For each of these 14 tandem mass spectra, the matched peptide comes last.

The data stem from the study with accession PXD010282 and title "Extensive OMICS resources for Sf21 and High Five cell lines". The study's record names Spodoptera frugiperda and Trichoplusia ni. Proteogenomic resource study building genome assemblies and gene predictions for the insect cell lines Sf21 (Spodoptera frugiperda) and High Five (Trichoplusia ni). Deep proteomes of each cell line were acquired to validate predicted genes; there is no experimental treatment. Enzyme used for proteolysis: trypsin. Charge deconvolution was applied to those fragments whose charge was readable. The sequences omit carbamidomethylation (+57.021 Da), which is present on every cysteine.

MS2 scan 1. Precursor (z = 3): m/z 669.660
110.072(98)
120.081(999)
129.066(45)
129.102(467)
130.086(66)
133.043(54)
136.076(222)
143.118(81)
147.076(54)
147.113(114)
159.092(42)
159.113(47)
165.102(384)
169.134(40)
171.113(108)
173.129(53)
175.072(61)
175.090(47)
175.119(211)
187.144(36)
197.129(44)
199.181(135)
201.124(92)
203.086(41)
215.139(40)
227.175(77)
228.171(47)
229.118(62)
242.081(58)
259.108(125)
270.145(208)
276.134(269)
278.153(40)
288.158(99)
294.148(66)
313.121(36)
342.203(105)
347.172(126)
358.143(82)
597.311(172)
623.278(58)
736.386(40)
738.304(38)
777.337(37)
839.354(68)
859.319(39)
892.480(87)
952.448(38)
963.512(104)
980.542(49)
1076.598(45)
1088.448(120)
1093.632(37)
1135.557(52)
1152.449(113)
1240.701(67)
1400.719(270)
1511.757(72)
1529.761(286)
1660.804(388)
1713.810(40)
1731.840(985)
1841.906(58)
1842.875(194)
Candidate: FQAMECFLAGVRPPNNR
Probability: 99%
Assignments: 120.081 immonium F; 129.066 AG internal; 133.043 immonium C(cam); 175.090 AM-CO internal; 175.119 y1; 203.086 AM internal; 259.108 b2-NH3; 276.134 b2; 347.172 b3; 597.311 y5; 736.386 y6-NH3; 892.480 y8-NH3; 963.512 y9-NH3; 980.542 y9; 1076.598 y10-NH3; 1093.632 y10; 1240.701 y11; 1400.719 y12; 1511.757 y13-H2O; 1529.761 y13; 1660.804 y14; 1731.840 y15; 1841.906 y16-H2O; 1842.875 y16-NH3

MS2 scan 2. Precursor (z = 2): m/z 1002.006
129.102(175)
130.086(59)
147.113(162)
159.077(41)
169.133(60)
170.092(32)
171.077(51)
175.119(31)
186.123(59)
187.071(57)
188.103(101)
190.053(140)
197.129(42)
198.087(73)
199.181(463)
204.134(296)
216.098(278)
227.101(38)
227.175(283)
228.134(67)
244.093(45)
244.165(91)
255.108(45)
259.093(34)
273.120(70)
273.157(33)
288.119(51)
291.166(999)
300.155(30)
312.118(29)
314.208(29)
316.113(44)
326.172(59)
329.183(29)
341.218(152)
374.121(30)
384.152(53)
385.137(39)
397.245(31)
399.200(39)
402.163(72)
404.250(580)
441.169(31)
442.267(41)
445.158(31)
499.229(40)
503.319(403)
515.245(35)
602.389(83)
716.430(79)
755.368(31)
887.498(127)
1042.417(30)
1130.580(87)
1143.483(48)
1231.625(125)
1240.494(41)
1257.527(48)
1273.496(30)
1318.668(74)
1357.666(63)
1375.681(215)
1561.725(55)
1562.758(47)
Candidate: LINTGEGSTENGNNVVISGK
Probability: 99%
Assignments: 129.102 y1-H2O; 130.086 y1-NH3; 147.113 y1; 159.077 TG internal; 186.123 y2-H2O; 187.071 GE internal; 188.103 NT-CO internal; 198.087 NT-H2O internal; 199.181 a2; 204.134 y2; 216.098 NT internal; 227.175 b2; 228.134 IN internal; 244.093 EN internal; 255.108 NTG-H2O internal; 273.120 NTG internal; 273.157 y3-H2O; 288.119 TGE internal; 291.166 y3; 329.183 INT internal; 341.218 b3; 402.163 NTGE internal; 404.250 y4; 442.267 b4; 503.319 y5; 602.389 y6; 716.430 y7; 887.498 y9; 1130.580 y11; 1231.625 y12; 1318.668 y13; 1357.666 y14-H2O; 1375.681 y14

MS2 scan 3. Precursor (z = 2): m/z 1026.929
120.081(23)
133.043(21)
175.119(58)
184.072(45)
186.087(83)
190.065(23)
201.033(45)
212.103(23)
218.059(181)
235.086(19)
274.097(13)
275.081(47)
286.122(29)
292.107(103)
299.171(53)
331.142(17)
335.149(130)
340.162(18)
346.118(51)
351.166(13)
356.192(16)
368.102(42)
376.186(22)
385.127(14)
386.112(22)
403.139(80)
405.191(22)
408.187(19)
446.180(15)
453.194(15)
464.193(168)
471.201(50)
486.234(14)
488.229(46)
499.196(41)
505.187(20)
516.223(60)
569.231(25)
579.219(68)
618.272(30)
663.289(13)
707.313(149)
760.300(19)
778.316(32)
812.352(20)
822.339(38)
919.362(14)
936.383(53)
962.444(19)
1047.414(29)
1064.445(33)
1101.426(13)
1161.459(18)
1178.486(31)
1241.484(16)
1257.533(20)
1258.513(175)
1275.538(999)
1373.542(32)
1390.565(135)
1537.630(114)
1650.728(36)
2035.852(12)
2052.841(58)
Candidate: GCGQLFDPNQNDKDECR
Probability: 99%
Assignments: 120.081 immonium F; 133.043 immonium C(cam); 175.119 y1; 186.087 GQ internal; 190.065 a2; 212.103 PN internal; 218.059 b2; 275.081 b3; 299.171 GQL internal; 335.149 y2; 340.162 PNQ internal; 346.118 CGQ internal; 376.186 LFD internal; 385.127 b4-H2O; 386.112 b4-NH3; 403.139 b4; 446.180 y3-H2O; 464.193 y3; 486.234 QNDK internal; 488.229 a5; 499.196 b5-NH3; 516.223 b5; 569.231 PNQND internal; 579.219 y4; 663.289 b6; 707.313 y5; 778.316 b7; 822.339 y6; 919.362 y7-NH3; 936.383 y7; 1047.414 y8-NH3; 1064.445 y8; 1161.459 y9-NH3; 1178.486 y9; 1257.533 y10-H2O; 1258.513 y10-NH3; 1275.538 y10; 1373.542 y11-NH3; 1390.565 y11; 1537.630 y12; 1650.728 y13; 2052.841 parent

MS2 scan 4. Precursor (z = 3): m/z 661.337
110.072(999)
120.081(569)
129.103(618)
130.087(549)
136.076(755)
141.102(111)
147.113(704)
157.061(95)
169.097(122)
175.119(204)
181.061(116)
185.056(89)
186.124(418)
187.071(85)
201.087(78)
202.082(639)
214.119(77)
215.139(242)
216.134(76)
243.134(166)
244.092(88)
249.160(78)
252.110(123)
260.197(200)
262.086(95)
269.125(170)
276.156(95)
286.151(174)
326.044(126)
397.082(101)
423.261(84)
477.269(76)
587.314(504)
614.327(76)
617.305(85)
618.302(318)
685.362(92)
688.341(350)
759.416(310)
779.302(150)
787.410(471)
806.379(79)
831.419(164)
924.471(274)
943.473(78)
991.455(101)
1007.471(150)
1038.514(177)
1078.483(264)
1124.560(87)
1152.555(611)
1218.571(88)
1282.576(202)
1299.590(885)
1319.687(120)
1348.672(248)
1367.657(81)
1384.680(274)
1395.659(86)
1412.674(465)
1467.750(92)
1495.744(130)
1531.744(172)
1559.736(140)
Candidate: ERPAYAVHNNM(+15.99)LFYIK
Probability: 99%
Assignments: 110.072 immonium H; 120.081 immonium F; 129.103 y1-H2O; 130.087 y1-NH3; 136.076 immonium Y; 141.102 PA-CO internal; 147.113 y1; 169.097 PA internal; 252.110 HN internal; 260.197 y2; 262.086 NM(+15.99) internal; 269.125 b2-NH3; 286.151 b2; 423.261 y3; 617.305 b5; 688.341 b6; 759.416 a7; 787.410 b7; 924.471 b8; 1038.514 b9; 1124.560 a10; 1152.555 b10; 1299.590 b11; 1348.672 y11-NH3; 1384.680 a12; 1395.659 b12-NH3; 1412.674 b12; 1495.744 b13-CH4SO; 1531.744 a13; 1559.736 b13

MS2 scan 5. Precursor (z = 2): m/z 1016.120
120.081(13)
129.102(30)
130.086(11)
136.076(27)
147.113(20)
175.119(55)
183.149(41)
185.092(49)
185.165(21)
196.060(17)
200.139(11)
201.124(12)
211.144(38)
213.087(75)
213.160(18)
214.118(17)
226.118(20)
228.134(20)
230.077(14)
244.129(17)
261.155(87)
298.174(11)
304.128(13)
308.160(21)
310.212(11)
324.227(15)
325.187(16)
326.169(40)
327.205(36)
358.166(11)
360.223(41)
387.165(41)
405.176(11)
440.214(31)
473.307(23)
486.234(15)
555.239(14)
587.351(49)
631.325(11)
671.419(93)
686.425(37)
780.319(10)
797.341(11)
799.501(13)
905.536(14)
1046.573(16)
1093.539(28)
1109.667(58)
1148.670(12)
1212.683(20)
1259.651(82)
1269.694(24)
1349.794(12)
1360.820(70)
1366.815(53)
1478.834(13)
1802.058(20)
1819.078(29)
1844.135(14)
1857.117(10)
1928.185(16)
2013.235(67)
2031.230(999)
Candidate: VLPLLETRPLLDLLQAAR
Probability: 90%
Assignments: 175.119 y1; 185.165 a2; 213.160 b2; 310.212 b3; 671.419 y6; 905.536 b8-NH3; 1109.667 y10; 1349.794 y12-NH3; 1360.820 b12; 1366.815 y12; 1478.834 y13-NH3; 1802.058 y16-NH3; 1819.078 y16; 1857.117 b17; 2031.230 parent

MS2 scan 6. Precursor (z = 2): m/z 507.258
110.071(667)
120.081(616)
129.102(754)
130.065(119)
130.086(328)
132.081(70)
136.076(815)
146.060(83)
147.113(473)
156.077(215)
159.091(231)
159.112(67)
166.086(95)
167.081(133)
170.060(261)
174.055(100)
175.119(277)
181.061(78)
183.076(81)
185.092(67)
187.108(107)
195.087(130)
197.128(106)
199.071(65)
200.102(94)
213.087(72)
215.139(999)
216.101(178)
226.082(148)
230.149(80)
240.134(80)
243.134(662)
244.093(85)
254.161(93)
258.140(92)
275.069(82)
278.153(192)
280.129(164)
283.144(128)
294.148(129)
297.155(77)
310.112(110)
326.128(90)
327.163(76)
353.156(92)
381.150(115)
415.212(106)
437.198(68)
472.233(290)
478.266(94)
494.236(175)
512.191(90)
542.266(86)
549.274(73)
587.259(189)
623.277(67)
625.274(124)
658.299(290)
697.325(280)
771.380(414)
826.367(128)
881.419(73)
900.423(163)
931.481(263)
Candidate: IELADGHMK
Probability: 99%
Assignments: 110.071 immonium H; 129.102 y1-H2O; 130.086 y1-NH3; 147.113 y1; 215.139 a2; 243.134 b2; 244.093 ADG internal; 278.153 y2; 310.112 DGH internal; 326.128 GHM internal; 381.150 ADGH internal; 415.212 y3; 472.233 y4; 587.259 y5; 658.299 y6; 771.380 y7; 900.423 y8

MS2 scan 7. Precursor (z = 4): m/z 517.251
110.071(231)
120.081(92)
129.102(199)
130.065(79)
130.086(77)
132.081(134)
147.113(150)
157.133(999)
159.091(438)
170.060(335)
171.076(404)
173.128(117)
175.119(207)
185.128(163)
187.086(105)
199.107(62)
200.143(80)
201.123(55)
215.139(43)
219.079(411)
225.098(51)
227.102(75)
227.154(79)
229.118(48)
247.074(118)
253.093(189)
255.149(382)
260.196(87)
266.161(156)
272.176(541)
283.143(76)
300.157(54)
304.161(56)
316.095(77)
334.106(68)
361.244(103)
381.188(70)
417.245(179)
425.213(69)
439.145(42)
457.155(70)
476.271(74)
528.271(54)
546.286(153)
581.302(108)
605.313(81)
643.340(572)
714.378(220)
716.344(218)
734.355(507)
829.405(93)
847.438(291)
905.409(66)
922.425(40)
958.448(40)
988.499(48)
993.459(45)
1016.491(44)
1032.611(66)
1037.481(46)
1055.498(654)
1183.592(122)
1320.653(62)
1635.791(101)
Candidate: AIDMSIDHKPEDAPELER
Probability: 99%
Assignments: 110.071 immonium H; 157.133 a2; 175.119 y1; 185.128 b2; 300.157 b3; 304.161 y2; 316.095 DMS-H2O internal; 334.106 DMS internal; 381.188 DHK internal; 417.245 y3; 528.271 y4-H2O; 546.286 y4; 643.340 y5; 714.378 y6; 829.405 y7; 958.448 y8; 1037.481 y9-H2O; 1055.498 y9; 1183.592 y10; 1320.653 y11; 1635.791 y14

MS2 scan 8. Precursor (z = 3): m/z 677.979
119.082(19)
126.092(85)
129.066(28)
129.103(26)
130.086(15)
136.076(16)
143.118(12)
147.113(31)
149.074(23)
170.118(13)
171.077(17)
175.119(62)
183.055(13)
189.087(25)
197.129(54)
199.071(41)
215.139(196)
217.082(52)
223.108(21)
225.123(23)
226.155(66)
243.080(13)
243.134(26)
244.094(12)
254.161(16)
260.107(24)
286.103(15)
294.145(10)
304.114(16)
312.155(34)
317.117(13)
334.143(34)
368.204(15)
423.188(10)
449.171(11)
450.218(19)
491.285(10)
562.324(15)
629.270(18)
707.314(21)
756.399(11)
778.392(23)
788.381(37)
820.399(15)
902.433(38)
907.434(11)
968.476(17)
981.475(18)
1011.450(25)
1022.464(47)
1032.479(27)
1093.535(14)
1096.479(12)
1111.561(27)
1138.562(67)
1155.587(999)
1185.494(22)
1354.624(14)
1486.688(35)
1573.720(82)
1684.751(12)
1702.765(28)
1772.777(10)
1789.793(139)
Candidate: EISESSEDPRNPNATTER
Probability: 90%
Assignments: 175.119 y1; 189.087 SE-CO internal; 199.071 SE-H2O internal; 215.139 a2; 217.082 SE internal; 225.123 b2-H2O; 243.134 b2; 254.161 PR internal; 286.103 SES-H2O internal; 304.114 SES internal; 312.155 b3-H2O; 368.204 PRN internal; 902.433 y8; 1138.562 y10-NH3; 1155.587 y10; 1486.688 y13; 1573.720 y14; 1684.751 y15-H2O; 1702.765 y15; 1772.777 y16-NH3; 1789.793 y16

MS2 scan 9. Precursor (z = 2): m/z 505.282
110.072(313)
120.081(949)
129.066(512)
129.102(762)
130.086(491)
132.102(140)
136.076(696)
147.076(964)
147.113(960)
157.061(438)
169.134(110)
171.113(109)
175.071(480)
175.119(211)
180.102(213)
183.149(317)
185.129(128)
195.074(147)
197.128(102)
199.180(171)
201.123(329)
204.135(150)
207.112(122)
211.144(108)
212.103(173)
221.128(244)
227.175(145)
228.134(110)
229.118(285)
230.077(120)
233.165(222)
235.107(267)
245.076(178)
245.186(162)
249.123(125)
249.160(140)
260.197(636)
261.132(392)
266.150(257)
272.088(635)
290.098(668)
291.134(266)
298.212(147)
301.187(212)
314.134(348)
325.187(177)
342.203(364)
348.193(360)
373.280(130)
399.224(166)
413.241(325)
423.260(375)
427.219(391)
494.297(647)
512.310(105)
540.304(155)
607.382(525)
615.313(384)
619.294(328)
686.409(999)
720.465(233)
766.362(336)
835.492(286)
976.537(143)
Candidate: SSDLIAYLK
Probability: 99%
Assignments: 129.102 y1-H2O; 130.086 y1-NH3; 136.076 immonium Y; 147.076 a2; 147.113 y1; 157.061 b2-H2O; 175.071 b2; 260.197 y2; 272.088 b3-H2O; 290.098 b3; 298.212 LIA internal; 342.203 DLI internal; 348.193 IAY internal; 413.241 DLIA internal; 423.260 y3; 494.297 y4; 607.382 y5; 720.465 y6; 835.492 y7

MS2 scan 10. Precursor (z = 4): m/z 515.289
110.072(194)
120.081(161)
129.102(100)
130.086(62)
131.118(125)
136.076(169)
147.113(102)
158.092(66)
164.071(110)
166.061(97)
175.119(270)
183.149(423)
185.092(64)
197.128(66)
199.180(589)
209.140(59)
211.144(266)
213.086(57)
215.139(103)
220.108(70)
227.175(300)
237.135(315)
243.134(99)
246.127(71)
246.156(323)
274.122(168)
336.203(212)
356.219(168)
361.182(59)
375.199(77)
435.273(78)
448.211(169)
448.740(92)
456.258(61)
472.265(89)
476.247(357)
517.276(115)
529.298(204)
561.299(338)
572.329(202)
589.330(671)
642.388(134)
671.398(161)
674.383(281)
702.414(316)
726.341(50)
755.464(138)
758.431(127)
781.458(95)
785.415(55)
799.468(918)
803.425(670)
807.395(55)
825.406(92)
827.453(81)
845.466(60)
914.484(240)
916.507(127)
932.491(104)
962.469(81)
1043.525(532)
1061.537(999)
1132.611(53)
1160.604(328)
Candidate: VHVVHVSSSEVVPLLTEAR
Probability: 99%
Assignments: 110.072 immonium H; 158.092 y1-NH3; 175.119 y1; 183.149 PL-CO internal; 197.128 VP internal; 199.180 LL-CO internal; 209.140 a2; 211.144 PL internal; 215.139 LT internal; 227.175 LL internal; 237.135 b2; 246.156 y2; 336.203 b3; 375.199 y3; 435.273 b4; 456.258 y17^4; 476.247 y4; 572.329 b5; 589.330 y5; 671.398 b6; 702.414 y6; 758.431 b7; 781.458 y7-H2O; 799.468 y7; 827.453 b8-H2O; 845.466 b8; 914.484 b9-H2O; 932.491 b9; 1043.525 b10-H2O; 1061.537 b10; 1132.611 a11; 1160.604 b11

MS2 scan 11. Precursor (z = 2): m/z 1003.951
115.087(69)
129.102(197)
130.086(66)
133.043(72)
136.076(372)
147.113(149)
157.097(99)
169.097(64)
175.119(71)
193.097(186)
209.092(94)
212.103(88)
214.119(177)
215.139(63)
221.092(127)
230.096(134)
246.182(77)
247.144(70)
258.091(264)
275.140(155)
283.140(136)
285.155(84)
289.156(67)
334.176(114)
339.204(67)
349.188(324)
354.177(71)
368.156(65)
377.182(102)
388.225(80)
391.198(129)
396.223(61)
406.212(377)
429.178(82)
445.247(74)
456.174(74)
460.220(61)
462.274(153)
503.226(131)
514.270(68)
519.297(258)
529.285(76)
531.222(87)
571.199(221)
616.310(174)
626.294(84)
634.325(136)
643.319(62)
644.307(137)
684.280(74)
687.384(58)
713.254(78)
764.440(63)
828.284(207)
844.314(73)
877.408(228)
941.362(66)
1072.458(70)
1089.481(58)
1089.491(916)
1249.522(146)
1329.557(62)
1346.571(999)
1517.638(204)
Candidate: GVGYLGNPCPDNEDICVK
Probability: 99%
Assignments: 129.102 a2; 130.086 y1-NH3; 133.043 immonium C(cam); 136.076 immonium Y; 147.113 y1; 157.097 b2; 193.097 GY-CO internal; 212.103 NP internal; 214.119 b3; 221.092 GY internal; 230.096 PC-CO internal; 246.182 y2; 258.091 PC internal; 285.155 LGN internal; 334.176 GYL internal; 349.188 a4; 377.182 b4; 391.198 GYLG internal; 406.212 y3; 456.174 PDNE internal; 519.297 y4; 571.199 PDNED internal; 616.310 y5-H2O; 634.325 y5; 643.319 b7-H2O; 644.307 b7-NH3; 684.280 PDNEDI internal; 713.254 PCPDNE internal; 877.408 y7; 1072.458 y9-NH3; 1089.491 y9; 1249.522 y10; 1329.557 y11-NH3; 1346.571 y11; 1517.638 y13

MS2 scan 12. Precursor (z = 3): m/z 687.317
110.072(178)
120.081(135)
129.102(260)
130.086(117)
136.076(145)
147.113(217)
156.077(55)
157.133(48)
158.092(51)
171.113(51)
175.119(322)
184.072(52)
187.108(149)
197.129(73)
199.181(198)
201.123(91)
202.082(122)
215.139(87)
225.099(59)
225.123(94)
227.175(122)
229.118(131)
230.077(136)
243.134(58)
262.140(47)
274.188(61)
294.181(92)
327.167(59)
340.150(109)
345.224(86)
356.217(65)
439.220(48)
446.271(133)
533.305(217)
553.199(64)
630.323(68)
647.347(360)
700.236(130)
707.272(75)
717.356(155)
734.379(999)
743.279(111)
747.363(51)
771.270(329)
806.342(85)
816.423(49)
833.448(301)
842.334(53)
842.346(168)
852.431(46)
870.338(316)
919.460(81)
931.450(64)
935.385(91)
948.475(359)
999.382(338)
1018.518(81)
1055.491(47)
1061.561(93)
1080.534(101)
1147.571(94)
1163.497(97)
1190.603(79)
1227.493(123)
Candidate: NDADHM(+15.99)AVELDVSNSTAVR
Probability: 99%
Assignments: 110.072 immonium H; 158.092 y1-NH3; 171.113 AV internal; 175.119 y1; 187.108 VS internal; 201.123 VE-CO internal; 202.082 a2; 215.139 EL-CO internal; 225.123 EL-H2O internal; 229.118 VE internal; 230.077 b2; 243.134 EL internal; 274.188 y2; 345.224 y3; 446.271 y4; 533.305 y5; 553.199 b5; 630.323 y6-NH3; 647.347 y6; 700.236 b6; 707.272 b7-CH4SO; 717.356 y7-NH3; 734.379 y7; 743.279 a7; 771.270 b7; 806.342 b8-CH4SO; 816.423 y8-NH3; 833.448 y8; 842.346 a8; 870.338 b8; 931.450 y9-NH3; 935.385 b9-CH4SO; 948.475 y9; 999.382 b9; 1061.561 y10; 1163.497 b11-CH4SO; 1190.603 y11; 1227.493 b11

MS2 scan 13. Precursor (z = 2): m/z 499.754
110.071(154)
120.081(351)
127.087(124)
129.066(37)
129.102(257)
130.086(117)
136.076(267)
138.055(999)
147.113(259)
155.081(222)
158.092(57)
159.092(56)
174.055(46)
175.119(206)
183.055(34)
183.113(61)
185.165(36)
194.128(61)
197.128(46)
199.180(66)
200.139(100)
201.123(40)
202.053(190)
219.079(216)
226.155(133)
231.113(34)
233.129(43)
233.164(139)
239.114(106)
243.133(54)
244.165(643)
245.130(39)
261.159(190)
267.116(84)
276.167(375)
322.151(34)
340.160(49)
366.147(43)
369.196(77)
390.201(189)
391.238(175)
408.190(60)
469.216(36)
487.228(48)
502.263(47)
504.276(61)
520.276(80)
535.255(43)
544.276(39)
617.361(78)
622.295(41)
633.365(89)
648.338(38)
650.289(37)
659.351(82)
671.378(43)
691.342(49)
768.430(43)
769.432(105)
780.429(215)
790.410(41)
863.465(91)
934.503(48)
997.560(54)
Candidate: AM(+15.99)FLEFPK
Probability: 99%
Assignments: 120.081 immonium F; 129.102 y1-H2O; 130.086 y1-NH3; 147.113 y1; 155.081 b2-CH4SO; 219.079 b2; 226.155 y2-H2O; 244.165 y2; 366.147 b3; 390.201 FLE internal; 391.238 y3; 502.263 y4-H2O; 520.276 y4; 544.276 b5-CH4SO; 633.365 y5; 691.342 b6-CH4SO; 780.429 y6; 863.465 y7-CH4SO

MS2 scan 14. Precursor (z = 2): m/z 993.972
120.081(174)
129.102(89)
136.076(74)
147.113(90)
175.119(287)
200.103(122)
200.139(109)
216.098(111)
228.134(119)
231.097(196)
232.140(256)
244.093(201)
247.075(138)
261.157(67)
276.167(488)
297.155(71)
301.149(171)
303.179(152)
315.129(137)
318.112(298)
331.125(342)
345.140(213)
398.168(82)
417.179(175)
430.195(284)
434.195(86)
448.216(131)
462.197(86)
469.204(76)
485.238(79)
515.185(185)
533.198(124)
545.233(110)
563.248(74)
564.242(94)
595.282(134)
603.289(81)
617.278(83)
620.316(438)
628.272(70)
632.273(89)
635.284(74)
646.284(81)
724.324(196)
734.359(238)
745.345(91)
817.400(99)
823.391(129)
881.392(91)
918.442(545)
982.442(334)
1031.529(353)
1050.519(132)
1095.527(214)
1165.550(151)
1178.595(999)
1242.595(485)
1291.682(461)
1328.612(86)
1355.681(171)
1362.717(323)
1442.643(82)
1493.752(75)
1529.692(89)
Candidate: VSQDMAIFITM(+15.99)NPGYAGR
Probability: 99%
Assignments: 120.081 immonium F; 136.076 immonium Y; 175.119 y1; 232.140 y2; 297.155 b3-H2O; 303.179 y3; 318.112 DMA internal; 331.125 SQD internal; 430.195 b4; 603.289 y6-NH3; 620.316 y6; 632.273 b6; 734.359 y7; 817.400 y8-CH4SO; 881.392 y8; 918.442 y9-CH4SO; 982.442 y9; 1031.529 y10-CH4SO; 1095.527 y10; 1178.595 y11-CH4SO; 1242.595 y11; 1291.682 y12-CH4SO; 1355.681 y12; 1362.717 y13-CH4SO; 1493.752 y14-CH4SO